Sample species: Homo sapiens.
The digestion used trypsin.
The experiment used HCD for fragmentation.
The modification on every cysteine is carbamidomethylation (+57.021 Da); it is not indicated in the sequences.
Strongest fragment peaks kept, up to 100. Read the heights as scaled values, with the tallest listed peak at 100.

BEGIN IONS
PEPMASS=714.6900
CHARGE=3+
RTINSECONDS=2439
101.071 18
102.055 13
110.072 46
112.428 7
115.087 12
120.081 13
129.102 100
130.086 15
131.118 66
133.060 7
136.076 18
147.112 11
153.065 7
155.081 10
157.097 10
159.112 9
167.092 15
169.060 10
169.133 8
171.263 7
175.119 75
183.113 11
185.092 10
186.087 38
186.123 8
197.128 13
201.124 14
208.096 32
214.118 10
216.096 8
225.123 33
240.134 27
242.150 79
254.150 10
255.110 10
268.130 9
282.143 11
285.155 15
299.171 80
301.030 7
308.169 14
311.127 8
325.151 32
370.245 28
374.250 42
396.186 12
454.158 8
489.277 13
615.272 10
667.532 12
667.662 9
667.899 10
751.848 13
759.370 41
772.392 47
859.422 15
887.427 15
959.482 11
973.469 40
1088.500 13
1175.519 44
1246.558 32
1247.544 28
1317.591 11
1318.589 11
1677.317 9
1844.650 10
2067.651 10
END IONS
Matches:
1. LQGVGALGQAASDNSGPEDAKR as its M+1 isotope (confidence 90%)
Calculated monoisotopic mass: 2140.0509 Da | Explained intensity: 43% | Backbone bonds with an ion: 13 of 21 | Order not fixed by the main ion series: L1-Q2, V4-L7, G8-Q9, G16-E18, A20-K21
Labelled peaks: imm(Q) at 101.071, imm(E) at 102.055, y1 at 175.119, internal GVG at 214.118, b2-NH3 at 225.123, b2 at 242.150, b3-NH3 at 282.143, internal QGV at 285.155, b3 at 299.171, y3 at 374.250, y4 at 489.277, y12-NH3^2 at 615.272, y15^2 at 751.848, y7 at 772.392, y8 at 859.422, y9 at 973.469, y10 at 1088.500, y11 at 1175.519, y12 at 1246.558, y13 at 1317.591, y13 13C at 1318.589